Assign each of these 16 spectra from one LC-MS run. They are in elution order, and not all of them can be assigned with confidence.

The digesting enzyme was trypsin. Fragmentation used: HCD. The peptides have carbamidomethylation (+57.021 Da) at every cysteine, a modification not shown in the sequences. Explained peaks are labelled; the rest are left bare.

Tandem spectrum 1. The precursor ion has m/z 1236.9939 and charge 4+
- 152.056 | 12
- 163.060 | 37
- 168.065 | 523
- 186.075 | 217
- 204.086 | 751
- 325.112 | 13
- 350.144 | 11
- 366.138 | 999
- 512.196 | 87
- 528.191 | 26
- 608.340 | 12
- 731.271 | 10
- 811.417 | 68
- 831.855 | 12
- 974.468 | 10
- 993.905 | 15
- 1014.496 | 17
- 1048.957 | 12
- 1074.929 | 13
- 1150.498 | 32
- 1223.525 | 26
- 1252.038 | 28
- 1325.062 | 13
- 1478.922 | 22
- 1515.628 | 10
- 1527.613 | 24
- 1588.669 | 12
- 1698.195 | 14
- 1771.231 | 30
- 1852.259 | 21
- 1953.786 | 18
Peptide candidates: no confident match

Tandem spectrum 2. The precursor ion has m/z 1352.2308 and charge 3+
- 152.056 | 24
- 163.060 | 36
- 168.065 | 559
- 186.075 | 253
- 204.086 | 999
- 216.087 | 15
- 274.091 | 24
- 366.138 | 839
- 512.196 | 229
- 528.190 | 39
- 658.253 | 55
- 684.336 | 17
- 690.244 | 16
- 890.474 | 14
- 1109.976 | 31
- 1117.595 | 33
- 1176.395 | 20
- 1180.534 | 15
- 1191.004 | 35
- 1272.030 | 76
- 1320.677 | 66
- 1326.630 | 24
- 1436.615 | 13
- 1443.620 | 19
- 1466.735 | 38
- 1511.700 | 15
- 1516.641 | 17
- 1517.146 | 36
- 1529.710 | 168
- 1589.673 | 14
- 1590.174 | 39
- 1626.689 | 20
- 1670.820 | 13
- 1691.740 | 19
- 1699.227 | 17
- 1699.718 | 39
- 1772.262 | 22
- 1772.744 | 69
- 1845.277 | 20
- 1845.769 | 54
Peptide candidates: not identified

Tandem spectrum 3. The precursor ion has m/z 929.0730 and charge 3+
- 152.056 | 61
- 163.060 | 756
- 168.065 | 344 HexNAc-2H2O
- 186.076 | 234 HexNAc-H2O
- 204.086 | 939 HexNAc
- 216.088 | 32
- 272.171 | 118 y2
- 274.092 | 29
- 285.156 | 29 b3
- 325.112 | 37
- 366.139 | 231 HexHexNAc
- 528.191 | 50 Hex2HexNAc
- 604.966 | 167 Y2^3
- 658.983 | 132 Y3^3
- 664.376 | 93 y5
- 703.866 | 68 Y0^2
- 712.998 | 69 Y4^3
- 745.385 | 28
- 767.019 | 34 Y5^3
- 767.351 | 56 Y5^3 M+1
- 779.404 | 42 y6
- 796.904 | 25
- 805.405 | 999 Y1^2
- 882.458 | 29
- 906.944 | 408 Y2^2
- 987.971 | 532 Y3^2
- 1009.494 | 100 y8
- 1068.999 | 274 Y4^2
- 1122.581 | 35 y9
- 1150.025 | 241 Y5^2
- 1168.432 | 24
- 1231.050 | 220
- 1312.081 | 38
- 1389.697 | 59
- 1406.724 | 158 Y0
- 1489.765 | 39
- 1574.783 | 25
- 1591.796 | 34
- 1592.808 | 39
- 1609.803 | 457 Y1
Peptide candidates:
1. GLN(HexNAc2Hex6)LTEDTYKPR, 0.90
Theoretical neutral mass: 2784.1958 Da; Bond coverage: 5 of 11

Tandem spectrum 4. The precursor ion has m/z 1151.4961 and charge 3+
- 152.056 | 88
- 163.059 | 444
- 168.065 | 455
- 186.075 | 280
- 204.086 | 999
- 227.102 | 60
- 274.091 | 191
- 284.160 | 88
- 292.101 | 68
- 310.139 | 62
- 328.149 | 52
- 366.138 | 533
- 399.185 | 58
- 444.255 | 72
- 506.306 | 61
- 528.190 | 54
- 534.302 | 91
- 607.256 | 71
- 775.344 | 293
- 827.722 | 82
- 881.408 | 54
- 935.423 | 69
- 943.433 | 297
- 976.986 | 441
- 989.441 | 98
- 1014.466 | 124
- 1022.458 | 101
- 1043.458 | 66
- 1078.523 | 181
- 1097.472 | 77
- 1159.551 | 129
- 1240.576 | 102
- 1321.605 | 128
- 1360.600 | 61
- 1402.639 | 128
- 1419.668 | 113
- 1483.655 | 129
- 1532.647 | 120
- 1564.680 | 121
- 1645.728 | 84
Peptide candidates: unidentified

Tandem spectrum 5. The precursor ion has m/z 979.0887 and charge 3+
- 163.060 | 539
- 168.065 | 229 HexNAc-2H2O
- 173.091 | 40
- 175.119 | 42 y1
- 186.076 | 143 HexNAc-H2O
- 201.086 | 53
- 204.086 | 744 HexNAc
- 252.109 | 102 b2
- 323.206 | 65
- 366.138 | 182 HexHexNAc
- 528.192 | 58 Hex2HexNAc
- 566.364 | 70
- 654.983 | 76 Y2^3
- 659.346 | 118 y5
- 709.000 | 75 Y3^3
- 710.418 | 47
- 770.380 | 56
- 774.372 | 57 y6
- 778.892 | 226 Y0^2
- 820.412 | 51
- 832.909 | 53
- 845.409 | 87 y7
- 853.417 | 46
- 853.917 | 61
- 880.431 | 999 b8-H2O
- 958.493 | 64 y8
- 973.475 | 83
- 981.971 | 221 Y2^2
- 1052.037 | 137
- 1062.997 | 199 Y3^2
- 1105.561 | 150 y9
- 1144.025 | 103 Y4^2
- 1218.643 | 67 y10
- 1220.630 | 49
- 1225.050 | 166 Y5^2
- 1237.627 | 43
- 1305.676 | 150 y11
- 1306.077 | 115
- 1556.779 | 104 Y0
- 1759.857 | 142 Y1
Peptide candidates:
1. N(HexNAc2Hex6)HSIFLADINQER, 0.90
Theoretical neutral mass: 2934.2500 Da; Bond coverage: 8 of 12

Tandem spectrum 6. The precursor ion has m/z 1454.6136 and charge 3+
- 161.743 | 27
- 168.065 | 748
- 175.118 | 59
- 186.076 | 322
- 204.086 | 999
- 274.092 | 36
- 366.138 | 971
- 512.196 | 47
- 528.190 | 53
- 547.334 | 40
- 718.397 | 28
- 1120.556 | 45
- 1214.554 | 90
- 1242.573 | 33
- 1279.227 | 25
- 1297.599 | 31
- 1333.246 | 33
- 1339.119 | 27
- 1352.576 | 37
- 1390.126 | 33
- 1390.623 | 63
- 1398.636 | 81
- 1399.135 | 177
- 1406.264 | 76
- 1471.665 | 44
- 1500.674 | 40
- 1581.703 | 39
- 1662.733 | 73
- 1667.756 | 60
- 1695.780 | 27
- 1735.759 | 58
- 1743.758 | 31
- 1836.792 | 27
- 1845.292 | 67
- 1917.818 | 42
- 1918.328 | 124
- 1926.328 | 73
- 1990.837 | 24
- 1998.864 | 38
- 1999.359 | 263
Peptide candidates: unknown

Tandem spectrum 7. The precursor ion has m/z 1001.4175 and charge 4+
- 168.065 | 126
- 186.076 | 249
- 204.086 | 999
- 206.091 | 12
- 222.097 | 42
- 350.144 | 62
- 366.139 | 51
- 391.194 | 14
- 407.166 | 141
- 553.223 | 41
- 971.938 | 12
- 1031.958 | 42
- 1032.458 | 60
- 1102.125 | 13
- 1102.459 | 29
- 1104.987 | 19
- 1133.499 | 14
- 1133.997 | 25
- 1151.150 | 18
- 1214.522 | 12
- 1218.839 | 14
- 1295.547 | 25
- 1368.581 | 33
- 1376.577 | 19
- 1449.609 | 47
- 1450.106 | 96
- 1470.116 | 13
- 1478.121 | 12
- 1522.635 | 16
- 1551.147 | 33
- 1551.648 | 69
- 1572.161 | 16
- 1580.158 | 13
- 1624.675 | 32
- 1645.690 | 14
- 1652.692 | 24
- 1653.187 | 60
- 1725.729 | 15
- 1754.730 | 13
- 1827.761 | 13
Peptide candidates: none found

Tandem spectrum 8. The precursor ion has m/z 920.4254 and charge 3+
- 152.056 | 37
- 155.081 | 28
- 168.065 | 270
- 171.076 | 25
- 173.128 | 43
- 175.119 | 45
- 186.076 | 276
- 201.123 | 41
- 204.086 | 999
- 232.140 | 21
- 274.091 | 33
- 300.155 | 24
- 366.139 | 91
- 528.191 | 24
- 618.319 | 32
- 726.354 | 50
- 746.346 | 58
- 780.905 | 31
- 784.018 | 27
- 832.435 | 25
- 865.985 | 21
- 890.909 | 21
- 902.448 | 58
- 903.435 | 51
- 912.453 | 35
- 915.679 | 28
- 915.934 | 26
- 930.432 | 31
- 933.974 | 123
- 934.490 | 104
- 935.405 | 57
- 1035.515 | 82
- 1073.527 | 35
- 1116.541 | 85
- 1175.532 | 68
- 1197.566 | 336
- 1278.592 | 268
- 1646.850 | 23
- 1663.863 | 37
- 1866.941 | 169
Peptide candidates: unassigned

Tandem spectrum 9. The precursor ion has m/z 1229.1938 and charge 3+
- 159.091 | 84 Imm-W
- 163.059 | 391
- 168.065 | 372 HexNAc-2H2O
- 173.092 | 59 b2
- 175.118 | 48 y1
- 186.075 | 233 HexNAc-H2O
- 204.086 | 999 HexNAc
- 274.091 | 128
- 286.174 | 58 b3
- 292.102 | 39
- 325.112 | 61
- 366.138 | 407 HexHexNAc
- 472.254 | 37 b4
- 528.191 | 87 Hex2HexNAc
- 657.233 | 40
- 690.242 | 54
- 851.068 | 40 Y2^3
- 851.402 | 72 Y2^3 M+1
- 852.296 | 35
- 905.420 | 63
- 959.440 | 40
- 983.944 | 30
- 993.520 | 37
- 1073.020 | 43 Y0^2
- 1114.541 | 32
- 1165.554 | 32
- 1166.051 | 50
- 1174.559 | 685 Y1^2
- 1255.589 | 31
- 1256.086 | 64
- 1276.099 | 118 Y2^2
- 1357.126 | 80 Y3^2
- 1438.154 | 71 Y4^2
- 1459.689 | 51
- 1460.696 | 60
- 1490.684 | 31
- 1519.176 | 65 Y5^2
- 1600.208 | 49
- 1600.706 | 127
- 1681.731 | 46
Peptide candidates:
1. TALWVATDHNMDNTSTVLR, glycosylated (about 1541 Da of glycan, composition uncertain), 0.90

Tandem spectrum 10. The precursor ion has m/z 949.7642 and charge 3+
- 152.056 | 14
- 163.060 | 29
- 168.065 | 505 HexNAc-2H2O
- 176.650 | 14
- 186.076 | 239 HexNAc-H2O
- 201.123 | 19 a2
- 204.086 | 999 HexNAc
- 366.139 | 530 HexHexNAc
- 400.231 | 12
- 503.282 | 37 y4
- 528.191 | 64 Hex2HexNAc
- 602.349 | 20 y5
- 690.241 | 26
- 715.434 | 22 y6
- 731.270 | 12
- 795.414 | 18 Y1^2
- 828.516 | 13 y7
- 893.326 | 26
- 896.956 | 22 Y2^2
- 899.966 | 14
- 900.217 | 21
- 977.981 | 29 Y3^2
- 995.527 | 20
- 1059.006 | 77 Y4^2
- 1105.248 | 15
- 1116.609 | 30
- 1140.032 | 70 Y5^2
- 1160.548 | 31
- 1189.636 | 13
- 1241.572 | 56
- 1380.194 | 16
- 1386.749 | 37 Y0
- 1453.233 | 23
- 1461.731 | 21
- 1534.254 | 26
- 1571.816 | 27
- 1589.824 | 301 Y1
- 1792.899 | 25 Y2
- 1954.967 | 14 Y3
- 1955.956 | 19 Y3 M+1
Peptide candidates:
1. EVN(HexNAc4Hex4)DTLLVNELK, 0.90
Theoretical neutral mass: 2846.2690 Da; Bond coverage: 4 of 11

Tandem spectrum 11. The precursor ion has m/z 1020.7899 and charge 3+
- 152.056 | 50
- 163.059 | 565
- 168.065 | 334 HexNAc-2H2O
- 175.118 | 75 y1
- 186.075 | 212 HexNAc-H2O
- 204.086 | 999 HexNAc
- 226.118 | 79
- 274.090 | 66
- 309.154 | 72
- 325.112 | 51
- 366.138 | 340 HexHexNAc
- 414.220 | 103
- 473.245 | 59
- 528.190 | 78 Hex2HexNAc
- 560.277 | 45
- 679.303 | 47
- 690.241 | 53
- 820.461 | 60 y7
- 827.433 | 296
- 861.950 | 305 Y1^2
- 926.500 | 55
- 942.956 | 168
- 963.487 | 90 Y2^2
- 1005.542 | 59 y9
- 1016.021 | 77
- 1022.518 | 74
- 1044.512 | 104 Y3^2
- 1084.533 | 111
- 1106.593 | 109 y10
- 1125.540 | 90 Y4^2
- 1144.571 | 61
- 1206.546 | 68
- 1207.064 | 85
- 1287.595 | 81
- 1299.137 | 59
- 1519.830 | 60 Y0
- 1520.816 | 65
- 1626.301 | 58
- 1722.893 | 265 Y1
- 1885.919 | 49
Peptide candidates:
1. SINVTGQGFSLIQR, glycosylated (about 1541 Da of glycan, composition uncertain), 0.90

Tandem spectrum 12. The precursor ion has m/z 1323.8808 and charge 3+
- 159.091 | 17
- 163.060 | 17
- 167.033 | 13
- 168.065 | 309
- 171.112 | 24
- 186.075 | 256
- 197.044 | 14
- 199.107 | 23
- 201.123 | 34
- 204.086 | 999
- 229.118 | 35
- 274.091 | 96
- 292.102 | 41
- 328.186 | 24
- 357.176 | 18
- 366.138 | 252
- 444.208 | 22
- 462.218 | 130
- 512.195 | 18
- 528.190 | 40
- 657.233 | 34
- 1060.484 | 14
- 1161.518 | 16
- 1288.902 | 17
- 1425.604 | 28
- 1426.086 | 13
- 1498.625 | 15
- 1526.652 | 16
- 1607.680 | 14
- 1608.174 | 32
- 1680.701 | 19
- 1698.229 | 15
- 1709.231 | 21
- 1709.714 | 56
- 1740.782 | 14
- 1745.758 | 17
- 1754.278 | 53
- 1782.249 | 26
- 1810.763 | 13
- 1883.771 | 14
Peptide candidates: unknown

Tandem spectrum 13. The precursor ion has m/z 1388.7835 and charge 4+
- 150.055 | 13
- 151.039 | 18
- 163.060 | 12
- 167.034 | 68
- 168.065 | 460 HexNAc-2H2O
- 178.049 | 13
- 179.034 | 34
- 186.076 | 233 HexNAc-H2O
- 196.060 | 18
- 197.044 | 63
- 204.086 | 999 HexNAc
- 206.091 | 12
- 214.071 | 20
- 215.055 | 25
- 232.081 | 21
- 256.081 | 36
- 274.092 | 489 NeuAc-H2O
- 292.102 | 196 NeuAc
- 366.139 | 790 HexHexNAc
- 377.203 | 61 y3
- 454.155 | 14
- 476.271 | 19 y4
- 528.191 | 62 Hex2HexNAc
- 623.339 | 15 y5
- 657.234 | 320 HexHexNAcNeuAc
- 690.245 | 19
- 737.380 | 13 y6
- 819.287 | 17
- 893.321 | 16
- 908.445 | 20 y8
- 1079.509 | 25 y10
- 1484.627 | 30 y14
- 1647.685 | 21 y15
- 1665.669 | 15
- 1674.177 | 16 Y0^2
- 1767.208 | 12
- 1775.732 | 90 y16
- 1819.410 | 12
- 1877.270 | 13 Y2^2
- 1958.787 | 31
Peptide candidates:
1. YFYNGTSMACETFQYGGCMGNGNNFVTEK plus an N-glycan near 2205 Da; its composition is open, 0.90

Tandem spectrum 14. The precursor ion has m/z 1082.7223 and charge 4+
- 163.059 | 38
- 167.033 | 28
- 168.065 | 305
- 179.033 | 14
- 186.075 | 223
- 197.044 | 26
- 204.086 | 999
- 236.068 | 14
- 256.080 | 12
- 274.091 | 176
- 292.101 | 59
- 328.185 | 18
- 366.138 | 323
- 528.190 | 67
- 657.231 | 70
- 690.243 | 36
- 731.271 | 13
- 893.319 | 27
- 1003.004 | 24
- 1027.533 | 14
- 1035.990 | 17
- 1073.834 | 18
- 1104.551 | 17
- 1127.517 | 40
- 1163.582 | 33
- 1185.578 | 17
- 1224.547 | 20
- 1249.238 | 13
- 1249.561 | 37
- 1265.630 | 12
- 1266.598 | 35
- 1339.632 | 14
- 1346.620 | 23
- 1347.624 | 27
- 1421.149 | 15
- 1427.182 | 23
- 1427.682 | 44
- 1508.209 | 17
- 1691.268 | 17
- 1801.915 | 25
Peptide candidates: no confident match

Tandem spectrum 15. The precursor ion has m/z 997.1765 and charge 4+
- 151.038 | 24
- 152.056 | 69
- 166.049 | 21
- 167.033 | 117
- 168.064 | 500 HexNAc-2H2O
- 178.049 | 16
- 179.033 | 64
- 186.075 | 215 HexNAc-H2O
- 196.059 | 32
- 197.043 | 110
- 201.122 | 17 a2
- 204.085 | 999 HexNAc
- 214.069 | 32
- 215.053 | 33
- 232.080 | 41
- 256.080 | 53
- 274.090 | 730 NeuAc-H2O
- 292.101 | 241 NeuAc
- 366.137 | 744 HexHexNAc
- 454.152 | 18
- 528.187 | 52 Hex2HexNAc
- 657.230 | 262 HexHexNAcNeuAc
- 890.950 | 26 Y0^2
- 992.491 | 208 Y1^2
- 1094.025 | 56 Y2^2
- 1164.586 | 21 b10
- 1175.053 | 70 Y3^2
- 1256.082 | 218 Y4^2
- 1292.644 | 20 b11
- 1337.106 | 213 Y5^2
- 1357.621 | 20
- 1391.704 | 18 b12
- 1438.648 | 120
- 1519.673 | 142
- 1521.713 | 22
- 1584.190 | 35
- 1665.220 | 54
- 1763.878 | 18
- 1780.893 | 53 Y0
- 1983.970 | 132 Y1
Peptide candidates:
1. DLQSLEDILHQVEN(HexNAc4Hex5NeuAc2)K, 0.90
Theoretical neutral mass: 3984.6727 Da; Bond coverage: 3 of 14

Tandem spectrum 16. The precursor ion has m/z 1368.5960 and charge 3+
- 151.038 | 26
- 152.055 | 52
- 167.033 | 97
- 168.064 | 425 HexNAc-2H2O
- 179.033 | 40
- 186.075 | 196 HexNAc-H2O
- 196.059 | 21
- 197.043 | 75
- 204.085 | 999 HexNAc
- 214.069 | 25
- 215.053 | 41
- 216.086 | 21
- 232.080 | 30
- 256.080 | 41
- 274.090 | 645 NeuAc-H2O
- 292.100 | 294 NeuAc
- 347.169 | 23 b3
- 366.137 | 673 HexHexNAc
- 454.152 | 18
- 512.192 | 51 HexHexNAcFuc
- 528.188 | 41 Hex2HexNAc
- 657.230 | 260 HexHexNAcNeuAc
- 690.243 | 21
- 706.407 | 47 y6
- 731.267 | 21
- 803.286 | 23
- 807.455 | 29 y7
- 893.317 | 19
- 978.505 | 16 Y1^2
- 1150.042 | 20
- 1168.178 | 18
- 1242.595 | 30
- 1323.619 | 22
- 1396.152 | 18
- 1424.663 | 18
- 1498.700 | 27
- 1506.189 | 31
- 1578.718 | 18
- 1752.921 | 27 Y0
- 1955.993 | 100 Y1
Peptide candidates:
1. AFQLWSN(HexNAc4Hex5Fuc1NeuAc2)VTPLTFTK, 0.90
Theoretical neutral mass: 4102.7550 Da; Bond coverage: 3 of 14